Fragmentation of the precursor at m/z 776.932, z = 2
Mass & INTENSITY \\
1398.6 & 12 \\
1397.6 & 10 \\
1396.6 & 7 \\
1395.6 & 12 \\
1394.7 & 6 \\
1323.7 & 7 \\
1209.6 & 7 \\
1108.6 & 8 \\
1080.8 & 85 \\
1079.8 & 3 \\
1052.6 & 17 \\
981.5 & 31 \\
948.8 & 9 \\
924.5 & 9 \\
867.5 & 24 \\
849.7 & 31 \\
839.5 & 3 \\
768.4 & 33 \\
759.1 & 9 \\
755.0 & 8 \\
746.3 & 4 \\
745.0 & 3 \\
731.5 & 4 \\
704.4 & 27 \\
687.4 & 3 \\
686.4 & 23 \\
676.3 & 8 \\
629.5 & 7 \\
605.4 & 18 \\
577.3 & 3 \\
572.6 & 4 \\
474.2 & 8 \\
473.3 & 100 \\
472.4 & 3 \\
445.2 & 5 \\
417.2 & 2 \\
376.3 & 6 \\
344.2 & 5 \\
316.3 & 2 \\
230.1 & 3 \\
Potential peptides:
1) [TMT6plex]-NTC[Carbamidomethyl]VYGGVPK[TMT6plex]	near certain
Modifications: a TMT 6/10/11-plex tag on the N-terminus, carbamidomethylation on C3 and a TMT 6/10/11-plex tag on K10
Molecular formula: C63[13C]8H115N15[15N]2O19S
Monoisotopic mass: 1551.8485 Da
Source protein: ATP-dependent RNA helicase DBP2 (DBP2, P24783)
Location: 217-226
Identified fragments: 473.3 y2, 1080.8 b8, 768.4 p-H2O++, 849.7 y6, 981.5 b7, 704.4 b4, 867.5 b5, 686.4 y5 or b4-H2O, 605.4 b3, 1052.6 a8, 924.5 b6, 948.8 y7, 676.3 a4, 1108.6 y8, 474.2 y2 iso1, 1209.6 y9, 629.5 y4, 376.3 y1, 344.2 b1, 445.2 b2, 572.6 y3, 577.3 a3, 839.5 a5, 316.3 a1, 417.2 a2

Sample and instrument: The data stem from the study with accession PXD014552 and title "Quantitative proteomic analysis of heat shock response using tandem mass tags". Sample source (organism): Saccharomyces cerevisiae. The sample: run type: fraction series; method: TMT 2-plex, multinotch SPS-MS3, Orbitrap Fusion; fraction: fraction 18. Expect fragment mass errors of up to 0.5 m/z.